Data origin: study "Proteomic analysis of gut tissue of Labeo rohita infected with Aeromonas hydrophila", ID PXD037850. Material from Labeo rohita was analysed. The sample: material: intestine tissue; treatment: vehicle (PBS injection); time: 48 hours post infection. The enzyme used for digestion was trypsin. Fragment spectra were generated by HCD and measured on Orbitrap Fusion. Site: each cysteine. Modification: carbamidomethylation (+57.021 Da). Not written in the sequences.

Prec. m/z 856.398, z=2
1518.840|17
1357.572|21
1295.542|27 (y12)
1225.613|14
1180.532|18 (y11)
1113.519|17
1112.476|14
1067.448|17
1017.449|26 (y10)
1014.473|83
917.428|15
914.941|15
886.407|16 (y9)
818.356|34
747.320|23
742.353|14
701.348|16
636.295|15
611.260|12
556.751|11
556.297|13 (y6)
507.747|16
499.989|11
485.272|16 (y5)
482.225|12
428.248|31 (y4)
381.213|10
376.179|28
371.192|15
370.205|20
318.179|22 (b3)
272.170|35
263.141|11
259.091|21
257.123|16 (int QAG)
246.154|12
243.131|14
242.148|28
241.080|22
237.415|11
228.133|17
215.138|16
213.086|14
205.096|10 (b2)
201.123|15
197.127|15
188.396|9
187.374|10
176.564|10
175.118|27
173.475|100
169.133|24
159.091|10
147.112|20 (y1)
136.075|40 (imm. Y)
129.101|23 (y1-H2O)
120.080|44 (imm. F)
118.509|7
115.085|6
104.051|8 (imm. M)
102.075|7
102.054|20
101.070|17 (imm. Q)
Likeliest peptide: FGIVDYMSDQAGPPSK (90%)
Mods: none; Matched intensity: 28%; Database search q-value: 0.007